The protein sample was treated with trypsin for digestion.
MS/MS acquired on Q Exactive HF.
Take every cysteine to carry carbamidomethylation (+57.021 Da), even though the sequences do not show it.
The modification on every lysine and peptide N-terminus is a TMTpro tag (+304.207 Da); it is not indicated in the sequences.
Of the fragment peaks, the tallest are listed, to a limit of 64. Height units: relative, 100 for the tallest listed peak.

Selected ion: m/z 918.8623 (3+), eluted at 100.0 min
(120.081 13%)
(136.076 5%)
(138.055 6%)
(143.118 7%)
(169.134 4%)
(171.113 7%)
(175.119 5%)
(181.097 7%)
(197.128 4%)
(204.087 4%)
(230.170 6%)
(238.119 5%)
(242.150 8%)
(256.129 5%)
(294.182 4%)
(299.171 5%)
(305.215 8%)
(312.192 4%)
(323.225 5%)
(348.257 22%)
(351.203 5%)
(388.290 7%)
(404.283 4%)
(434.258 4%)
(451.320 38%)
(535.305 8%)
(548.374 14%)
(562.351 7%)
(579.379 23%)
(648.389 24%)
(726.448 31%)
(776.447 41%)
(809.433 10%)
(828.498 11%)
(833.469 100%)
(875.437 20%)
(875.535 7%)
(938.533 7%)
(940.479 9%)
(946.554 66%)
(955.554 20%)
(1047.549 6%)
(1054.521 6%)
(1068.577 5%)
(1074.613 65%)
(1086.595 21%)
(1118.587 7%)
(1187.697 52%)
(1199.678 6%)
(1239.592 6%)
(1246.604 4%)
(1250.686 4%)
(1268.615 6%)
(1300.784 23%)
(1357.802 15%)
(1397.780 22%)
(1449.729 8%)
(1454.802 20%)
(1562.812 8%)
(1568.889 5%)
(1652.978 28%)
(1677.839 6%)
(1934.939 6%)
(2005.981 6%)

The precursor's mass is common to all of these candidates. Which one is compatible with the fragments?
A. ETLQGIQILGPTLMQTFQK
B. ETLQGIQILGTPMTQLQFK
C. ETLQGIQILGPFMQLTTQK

Answer: A
A count of matched b and y ions gives 18 for A, 15 for B and 14 for C.

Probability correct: 99%
Explained peaks: 451.320: y1 | 579.379: y2 | 726.448: y3 | 955.554: y5 | 1086.595: y6 | 1199.678: y7 | 1397.780: y9 | 1454.802: y10 | 434.258: b1 | 535.305: b2 | 648.389: b3 | 776.447: b4 | 833.469: b5 | 946.554: b6 | 1074.613: b7 | 1187.697: b8 | 1300.784: b9 | 1357.802: b10 | 562.351: y2-NH3 | 938.533: y5-NH3 | 1068.577: y6-H2O | 143.118: internal-GI-CO | 171.113: internal-GI | 238.119: internal-GPT-H2O | 242.150: internal-LQ | 256.129: internal-GPT | 294.182: internal-PTL-H2O | 299.171: internal-LQG | 312.192: internal-PTL | 120.081: immonium F | 305.215: tag ion